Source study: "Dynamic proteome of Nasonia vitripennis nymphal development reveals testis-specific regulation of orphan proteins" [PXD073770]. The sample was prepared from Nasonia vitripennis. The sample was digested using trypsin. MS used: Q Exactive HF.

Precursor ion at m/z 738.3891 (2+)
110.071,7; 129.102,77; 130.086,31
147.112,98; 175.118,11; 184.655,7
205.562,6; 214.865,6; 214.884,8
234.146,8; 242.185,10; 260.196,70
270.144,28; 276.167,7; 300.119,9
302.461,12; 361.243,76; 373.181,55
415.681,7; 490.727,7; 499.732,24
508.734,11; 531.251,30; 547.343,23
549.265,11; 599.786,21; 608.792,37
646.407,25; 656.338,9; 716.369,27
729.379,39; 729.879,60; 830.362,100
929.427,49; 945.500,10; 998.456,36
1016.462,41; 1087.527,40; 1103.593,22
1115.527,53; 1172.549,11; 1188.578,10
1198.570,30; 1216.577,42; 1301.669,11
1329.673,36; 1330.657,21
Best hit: RTDGTPSDVSVTLK (firm, 99%)
Mods: none
Elemental formula: C61H106N18O24
Explained intensity: 83%
Taxon: Nasonia vitripennis
Order taken from the database: R1-D3, G4-T5, P6-D8
Fragment ions: 147.11 is y1, 260.20 is y2, 361.24 is y3, 547.34 is y5, 646.41 is y6, 1103.59 is y11, 373.18 is b3, 531.25 is b5, 830.36 is b8, 415.68 is b8++, 929.43 is b9, 1016.46 is b10, 508.73 is b10++, 1115.53 is b11, 1216.58 is b12, 608.79 is b12++, 129.10 is y1-H2O, 130.09 is y1-NH3, 242.19 is y2-H2O, 998.46 is b10-H2O, 499.73 is b10-H2O++, 549.27 is b11-H2O++, 1198.57 is b12-H2O, 599.79 is b12-H2O++, 1087.53 is a11, 1188.58 is a12, 729.38 is precursor-H2O++, 729.88 is precursor-NH3++, 300.12 is internal PSD